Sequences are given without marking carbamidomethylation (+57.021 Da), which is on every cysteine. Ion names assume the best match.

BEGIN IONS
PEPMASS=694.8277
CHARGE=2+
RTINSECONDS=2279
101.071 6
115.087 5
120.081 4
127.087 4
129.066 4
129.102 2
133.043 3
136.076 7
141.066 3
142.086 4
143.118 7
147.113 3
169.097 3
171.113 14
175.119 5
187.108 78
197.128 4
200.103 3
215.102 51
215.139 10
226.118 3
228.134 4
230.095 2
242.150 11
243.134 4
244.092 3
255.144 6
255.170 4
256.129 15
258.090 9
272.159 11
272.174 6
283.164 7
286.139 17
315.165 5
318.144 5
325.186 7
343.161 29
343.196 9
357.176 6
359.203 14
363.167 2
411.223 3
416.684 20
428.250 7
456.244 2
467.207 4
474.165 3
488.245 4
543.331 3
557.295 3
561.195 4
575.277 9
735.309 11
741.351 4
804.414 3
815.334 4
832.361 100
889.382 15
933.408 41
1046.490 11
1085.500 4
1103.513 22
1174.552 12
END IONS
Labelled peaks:
- 175.12: y1
- 272.17: y2
- 359.20: y3
- 488.25: y4
- 575.28: y5
- 735.31: y6
- 832.36: y7
- 416.68: y7^2
- 933.41: y8
- 467.21: y8^2
- 1046.49: y9
- 1103.51: y10
- 1174.55: y11
- 215.10: b2
- 286.14: b3
- 343.16: b4
- 456.24: b5
- 557.30: b6
- 255.14: y2-NH3
- 815.33: y7-NH3
- 1085.50: y10-H2O
- 187.11: a2
- 315.17: a4
- 428.25: a5
- 101.07: AG-CO internal
- 129.07: AG internal
- 143.12: VA-CO internal
- 171.11: VA internal
- 197.13: LT-H2O internal
- 215.14: LT internal
- 228.13: VAG internal
- 230.10: PC-CO internal
- 242.15: AGL internal
- 258.09: PC internal
- 272.16: GLT internal
- 343.20: AGLT internal
- 474.17: PCSE internal
- 561.20: PCSES internal
- 133.04: C(cam) immonium
Proposed peptide: DVAGLTPCSESPR - very strong, 99%
Mods: only the fixed ones
Chemical formula: C56H93N17O22S
Mass error: +0.5 ppm
Bond coverage: 11 of 12
From protein: Photosystem I reaction center subunit III (psaF, P31083)
Residues: 24-36
Observed mass: 1387.641 Da
Peptide ends: one end was not made by the enzyme

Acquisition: Sample species: Synechococcus elongatus PCC 7942 = FACHB-805. Experimental condition: strain: PCC 7942; material: isolated thylakoid membranes; genotype: wild type; medium: BG11; treatment: growth light (40 µmol photons m-2 s-1); time: 14 days. Digested with trypsin. Spectra were acquired on Q Exactive.